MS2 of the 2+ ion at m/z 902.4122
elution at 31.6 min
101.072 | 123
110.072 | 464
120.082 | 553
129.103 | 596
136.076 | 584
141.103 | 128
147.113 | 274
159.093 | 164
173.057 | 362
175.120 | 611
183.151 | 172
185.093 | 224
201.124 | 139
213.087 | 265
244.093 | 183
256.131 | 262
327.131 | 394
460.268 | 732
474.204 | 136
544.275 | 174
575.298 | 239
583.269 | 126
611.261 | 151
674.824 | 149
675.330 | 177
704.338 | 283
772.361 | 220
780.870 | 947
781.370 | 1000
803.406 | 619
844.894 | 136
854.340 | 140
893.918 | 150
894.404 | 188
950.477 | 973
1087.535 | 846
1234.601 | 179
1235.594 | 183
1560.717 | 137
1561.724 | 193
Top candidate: DGAPDNFHFVEDWVR
Match confidence: very high
Other candidates: none in contention
Precursor error: +4.8 ppm
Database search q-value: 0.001
Marked peaks: y12++ isotope (781.370) | y7 (950.477) | y12++ (780.870) | y8 (1087.535) | y3 (460.268) | y6 (803.406) | y1 (175.120) | immonium F (120.082) | immonium H (110.072) | int. PDN (327.131) | b2 (173.057) | y5 (704.338) | int. PD (213.087) | y4 (575.298) | int. PD-CO (185.093) | y12-NH3++ (772.361) | y12 isotope (1561.724) | b3 (244.093) | y9 isotope (1235.594) | y9 (1234.601) | y10++ isotope (675.330) | y8++ (544.275) | immonium W (159.093) | int. PDNFH (611.261) | y10++ (674.824) | b8 (854.340) | y12 (1560.717) | y14++ (844.894) | int. PDNF (474.204)

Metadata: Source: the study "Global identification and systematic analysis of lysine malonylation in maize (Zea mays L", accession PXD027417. This sample is of Zea mays origin. Sample details: strain: Qingnong-11; material: young leaves; time: four-leaf stage; setting: greenhouse, 25 °C; extract: anti-malonyllysine antibody enrichment of tryptic peptides. Cleavage enzyme: trypsin. Spectra were recorded on Q Exactive Plus using HCD fragmentation.